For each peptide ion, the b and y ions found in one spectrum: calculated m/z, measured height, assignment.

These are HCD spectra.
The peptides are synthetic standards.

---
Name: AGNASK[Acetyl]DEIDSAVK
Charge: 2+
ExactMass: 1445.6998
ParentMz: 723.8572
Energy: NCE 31
mz_array: [129.066, 147.113, 243.109, 246.181, 314.146, 317.218, 401.178, 404.250, 519.277, 523.772, 567.288, 571.283, 602.806, 632.361, 659.828, 686.310, 761.404, 815.353, 876.431, 928.437, 1043.464, 1046.536, 1133.568, 1204.606, 1318.649]
intensity_array: [10, 22, 89, 19, 32, 13, 9, 47, 43, 10, 9, 6, 5, 26, 2, 4, 33, 3, 100, 2, 1, 58, 96, 24, 1]
label: ["b2", "y1", "b3", "y2", "b4", "y3", "b5", "y4", "y5", "y9++", "y10++", "b6", "y11++", "y6", "y12++", "b7", "y7", "b8", "y8", "b9", "b10", "y9", "y10", "y11", "y12"]

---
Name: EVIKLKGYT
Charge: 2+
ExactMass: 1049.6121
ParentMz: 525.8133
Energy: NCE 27
mz_array: [120.066, 229.118, 283.129, 340.150, 342.202, 355.216, 411.758, 461.292, 466.284, 468.245, 470.297, 581.329, 583.381, 709.424, 711.476, 768.498, 822.508, 931.561]
intensity_array: [39, 100, 17, 4, 14, 16, 84, 34, 38, 30, 5, 41, 10, 51, 7, 6, 62, 9]
label: ["y1", "b2", "y2", "y3", "b3", "y6++", "y7++", "y8++", "b8++", "y4", "b4", "y5", "b5", "y6", "b6", "b7", "y7", "b8"]

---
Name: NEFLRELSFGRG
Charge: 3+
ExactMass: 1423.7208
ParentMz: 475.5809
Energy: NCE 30
mz_array: [218.619, 244.093, 289.162, 391.161, 436.230, 461.249, 517.791, 523.262, 591.325, 636.346, 655.846]
intensity_array: [3, 8, 11, 3, 19, 12, 54, 35, 100, 3, 21]
label: ["y4++", "b2", "y3", "b3", "y4", "y8++", "y9++", "y5", "y10++", "y6", "y11++"]

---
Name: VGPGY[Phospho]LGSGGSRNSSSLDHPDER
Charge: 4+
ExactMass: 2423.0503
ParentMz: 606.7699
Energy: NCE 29
mz_array: [157.097, 175.119, 258.624, 304.162, 311.171, 327.154, 384.667, 516.241, 538.580, 554.201, 567.591, 571.757, 586.598, 624.293, 628.779, 653.300, 667.285, 705.303, 707.639, 724.307, 750.345, 750.654, 756.661, 768.327, 775.668, 807.367, 850.883, 879.393, 886.386, 935.936, 1012.414, 1057.450, 1085.961]
intensity_array: [18, 8, 10, 78, 4, 27, 2, 72, 4, 12, 12, 2, 44, 57, 2, 17, 5, 27, 5, 100, 2, 5, 86, 9, 77, 8, 5, 20, 8, 10, 4, 4, 6]
label: ["b2", "y1", "y4++", "y2", "b4", "y5++", "y6++", "y4", "y15+++", "b5", "y16+++", "y10++", "y17+++", "y18+++", "y11++", "y5", "b6", "y19+++", "b21+++", "b7", "y13++", "b22+++", "y21+++", "y6", "y22+++", "y15++", "y16++", "y17++", "b18++", "y18++", "b11", "y19++", "y20++"]

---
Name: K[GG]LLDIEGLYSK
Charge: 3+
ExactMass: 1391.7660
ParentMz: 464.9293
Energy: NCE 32
mz_array: [147.113, 234.145, 356.229, 397.208, 469.313, 567.314, 584.340, 696.356, 697.424, 924.467]
intensity_array: [18, 48, 21, 61, 18, 100, 84, 52, 44, 10]
label: ["y1", "y2", "b2", "y3", "b3", "y5", "b4", "y6", "b5", "y8"]

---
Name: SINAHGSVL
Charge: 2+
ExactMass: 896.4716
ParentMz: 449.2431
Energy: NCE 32
mz_array: [132.102, 201.123, 231.170, 315.166, 386.203, 512.283, 523.262, 580.284, 583.320, 667.316, 697.363, 766.384]
intensity_array: [100, 34, 13, 7, 5, 42, 20, 24, 9, 70, 65, 18]
label: ["y1", "b2", "y2", "b3", "b4", "y5", "b5", "b6", "y6", "b7", "y7", "b8"]

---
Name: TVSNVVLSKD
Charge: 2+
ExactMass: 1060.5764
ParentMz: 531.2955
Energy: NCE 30
mz_array: [134.045, 201.123, 262.140, 288.155, 349.172, 402.198, 462.256, 501.267, 561.324, 600.335, 660.393, 774.436, 861.468, 960.536]
intensity_array: [4, 44, 15, 4, 17, 3, 20, 6, 23, 6, 8, 9, 100, 2]
label: ["y1", "b2", "y2", "b3", "y3", "b4", "y4", "b5", "y5", "b6", "y6", "y7", "y8", "y9"]

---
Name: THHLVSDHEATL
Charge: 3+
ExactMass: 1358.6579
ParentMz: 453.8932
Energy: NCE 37
mz_array: [132.102, 188.590, 233.150, 239.114, 245.132, 376.173, 395.696, 464.225, 489.257, 528.747, 564.265, 588.325, 790.384, 927.443]
intensity_array: [55, 3, 22, 100, 4, 88, 12, 43, 29, 27, 9, 12, 48, 5]
label: ["y1", "b3++", "y2", "b2", "b4++", "b3", "b7++", "b8++", "b4", "b9++", "b10++", "b5", "b7", "b8"]

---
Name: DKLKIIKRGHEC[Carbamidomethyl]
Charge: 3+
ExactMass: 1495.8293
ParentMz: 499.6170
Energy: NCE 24
mz_array: [179.048, 244.129, 308.091, 357.213, 393.687, 450.229, 498.340, 502.171, 506.771, 570.819, 595.380, 627.361, 659.901, 786.368, 899.452]
intensity_array: [34, 13, 10, 8, 1, 2, 2, 2, 17, 38, 38, 100, 48, 1, 1]
label: ["y1", "b2", "y2", "b3", "y6++", "y7++", "b8++", "y4", "y8++", "y9++", "b10++", "y10++", "b11++", "y6", "y7"]

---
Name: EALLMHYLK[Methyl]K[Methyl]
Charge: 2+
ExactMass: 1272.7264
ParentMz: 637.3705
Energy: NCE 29
mz_array: [161.128, 201.087, 303.239, 314.171, 358.726, 416.323, 424.247, 427.255, 480.789, 537.331, 557.310, 558.296, 572.849, 579.386, 695.354, 716.445, 847.486, 858.418, 960.570, 971.502, 1073.654, 1113.613]
intensity_array: [30, 41, 11, 51, 8, 10, 13, 18, 42, 80, 5, 3, 52, 29, 10, 81, 100, 11, 59, 17, 18, 15]
label: ["y1", "b2", "y2", "b3", "y5++", "y3", "y6++", "b4", "y7++", "y8++", "b9++", "b5", "y9++", "y4", "b6", "y5", "y6", "b7", "y7", "b8", "y8", "b9"]

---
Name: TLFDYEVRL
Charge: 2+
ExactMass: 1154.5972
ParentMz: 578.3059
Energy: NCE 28
mz_array: [215.139, 288.203, 340.192, 362.207, 387.271, 471.240, 477.234, 516.314, 679.377, 794.404, 941.473, 1054.557]
intensity_array: [40, 4, 1, 2, 9, 5, 2, 9, 29, 37, 100, 2]
label: ["b2", "y2", "y5++", "b3", "y3", "y7++", "b4", "y4", "y5", "y6", "y7", "y8"]

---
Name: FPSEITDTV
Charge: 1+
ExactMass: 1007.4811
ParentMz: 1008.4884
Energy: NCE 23
mz_array: [245.128, 332.160, 334.161, 435.209, 461.203, 548.293, 574.287, 675.335, 677.335, 764.367, 790.362, 861.420, 891.409]
intensity_array: [9, 3, 3, 5, 37, 6, 100, 42, 4, 3, 92, 15, 58]
label: ["b2", "b3", "y3", "y4", "b4", "y5", "b5", "b6", "y6", "y7", "b7", "y8", "b8"]